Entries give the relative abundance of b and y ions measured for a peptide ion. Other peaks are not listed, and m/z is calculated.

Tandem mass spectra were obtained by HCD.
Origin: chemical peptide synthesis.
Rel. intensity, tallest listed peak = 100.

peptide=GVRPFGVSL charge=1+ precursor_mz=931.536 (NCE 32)
- 157.097 | 10 = b2
- 313.198 | 100 = b3
- 619.345 | 45 = y6
- 713.409 | 8 = b7
- 800.441 | 11 = b8

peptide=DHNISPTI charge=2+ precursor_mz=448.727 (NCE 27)
- 132.102 | 100 = y1
- 233.150 | 25 = y2
- 253.093 | 51 = b2
- 330.202 | 42 = y3
- 367.136 | 35 = b3
- 480.220 | 57 = b4
- 567.252 | 95 = b5
- 765.353 | 38 = b7

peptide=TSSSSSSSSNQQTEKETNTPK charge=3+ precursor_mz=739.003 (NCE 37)
- 147.113 | 14 = y1
- 189.087 | 34 = b2
- 244.166 | 100 = y2
- 345.213 | 14 = y3
- 459.256 | 11 = y4
- 560.304 | 17 = y5
- 689.346 | 29 = y6
- 709.350 | 18 = y12 2+
- 752.866 | 29 = y13 2+
- 796.382 | 28 = y14 2+
- 817.441 | 21 = y7
- 839.898 | 30 = y15 2+
- 883.414 | 35 = y16 2+
- 926.930 | 23 = y17 2+
- 946.484 | 20 = y8
- 970.446 | 21 = y18 2+
- 1013.962 | 20 = y19 2+
- 1047.532 | 33 = y9

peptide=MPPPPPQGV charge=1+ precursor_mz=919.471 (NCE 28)
- 229.101 | 1 = b2
- 326.153 | 7 = b3
- 400.219 | 4 = y4
- 423.206 | 5 = b4
- 497.272 | 33 = y5
- 520.259 | 2 = b5
- 594.325 | 30 = y6
- 691.377 | 100 = y7
- 745.370 | 1 = b7
- 788.430 | 10 = y8
- 802.392 | 1 = b8